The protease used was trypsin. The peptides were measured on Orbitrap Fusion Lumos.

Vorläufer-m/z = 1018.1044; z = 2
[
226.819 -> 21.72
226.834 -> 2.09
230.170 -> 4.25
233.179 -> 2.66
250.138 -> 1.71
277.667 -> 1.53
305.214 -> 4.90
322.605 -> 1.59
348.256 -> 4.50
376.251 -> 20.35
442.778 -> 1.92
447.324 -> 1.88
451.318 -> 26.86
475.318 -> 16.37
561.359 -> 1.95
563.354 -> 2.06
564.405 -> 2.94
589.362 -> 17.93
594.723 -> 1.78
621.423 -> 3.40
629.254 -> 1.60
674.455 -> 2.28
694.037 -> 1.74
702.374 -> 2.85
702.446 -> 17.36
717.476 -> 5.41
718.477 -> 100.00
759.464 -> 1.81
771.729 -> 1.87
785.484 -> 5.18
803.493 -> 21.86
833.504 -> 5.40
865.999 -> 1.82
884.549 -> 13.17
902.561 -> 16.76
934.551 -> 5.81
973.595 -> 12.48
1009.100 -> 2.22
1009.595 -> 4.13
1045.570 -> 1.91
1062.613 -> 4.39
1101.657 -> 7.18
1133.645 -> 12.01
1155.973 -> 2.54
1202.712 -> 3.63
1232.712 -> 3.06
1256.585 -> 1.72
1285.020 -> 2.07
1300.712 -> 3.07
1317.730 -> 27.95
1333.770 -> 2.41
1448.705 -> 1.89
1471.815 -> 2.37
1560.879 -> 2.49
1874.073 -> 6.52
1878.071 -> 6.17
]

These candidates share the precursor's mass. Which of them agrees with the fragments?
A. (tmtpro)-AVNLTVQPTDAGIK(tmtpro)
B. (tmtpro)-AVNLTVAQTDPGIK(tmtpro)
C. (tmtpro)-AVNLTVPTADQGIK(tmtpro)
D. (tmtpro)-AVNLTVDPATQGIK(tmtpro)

Answer B: (tmtpro)-AVNLTVAQTDPGIK(tmtpro).

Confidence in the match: 99%
Fragment annotation:
451.318 y1 +K(tmtpro)
564.405 y2 +I
621.423 y3 +G
718.477 y4 +P
833.504 y5 +D
934.551 y6 +T
1062.613 y7 +Q
1133.645 y8 +A
1232.712 y9 +V
1333.770 y10 +T
1560.879 y12 +NL
376.251 b1 +(tmtpro)-A
475.318 b2 +V
589.362 b3 +N
702.446 b4 +L
803.493 b5 +T
902.561 b6 +V
973.595 b7 +A
1101.657 b8 +Q
1202.712 b9 +T
1317.730 b10 +D
1471.815 b12 +PG
785.484 b5-18
884.549 b6-18
1300.712 b10-17
348.256 a1
447.324 a2
674.455 a4
1009.100 prec-18^2
1009.595 prec-17^2
305.214 tag ion